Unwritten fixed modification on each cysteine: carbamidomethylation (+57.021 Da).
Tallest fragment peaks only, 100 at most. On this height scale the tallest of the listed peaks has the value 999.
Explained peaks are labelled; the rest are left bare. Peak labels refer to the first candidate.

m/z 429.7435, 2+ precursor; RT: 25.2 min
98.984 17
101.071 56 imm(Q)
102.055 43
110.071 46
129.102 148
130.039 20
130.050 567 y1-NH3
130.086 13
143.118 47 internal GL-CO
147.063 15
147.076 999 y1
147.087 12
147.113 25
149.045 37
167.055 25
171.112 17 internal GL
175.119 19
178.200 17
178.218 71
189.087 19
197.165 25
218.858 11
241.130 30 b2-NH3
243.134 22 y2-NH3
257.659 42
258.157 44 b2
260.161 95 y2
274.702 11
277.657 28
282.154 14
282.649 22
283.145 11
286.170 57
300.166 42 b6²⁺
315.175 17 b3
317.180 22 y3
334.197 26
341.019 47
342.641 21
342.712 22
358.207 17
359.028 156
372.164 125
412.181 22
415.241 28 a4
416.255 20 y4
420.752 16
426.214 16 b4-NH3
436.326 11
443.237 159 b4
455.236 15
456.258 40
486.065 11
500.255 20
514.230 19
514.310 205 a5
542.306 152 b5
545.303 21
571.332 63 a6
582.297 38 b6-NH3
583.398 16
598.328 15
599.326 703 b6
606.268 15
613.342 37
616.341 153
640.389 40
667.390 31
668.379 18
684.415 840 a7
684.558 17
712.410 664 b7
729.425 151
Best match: TRGQVGLQ 0.99
PTMs: none
Calculated monoisotopic mass: 857.4719 Da
Error: +0.6 ppm
Bond coverage: 6 of 7
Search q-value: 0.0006
Observed mass: 857.472 Da
Order not fixed by the main ion series: T1-R2

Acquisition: Species: Macaca mulatta. The sample: material: depleted plasma; health: cortical injury of primary motor cortex; time: 14 days after injury (before second infusion). The peptides result from digestion with trypsin. Run on Orbitrap Fusion Lumos, fragmented with HCD.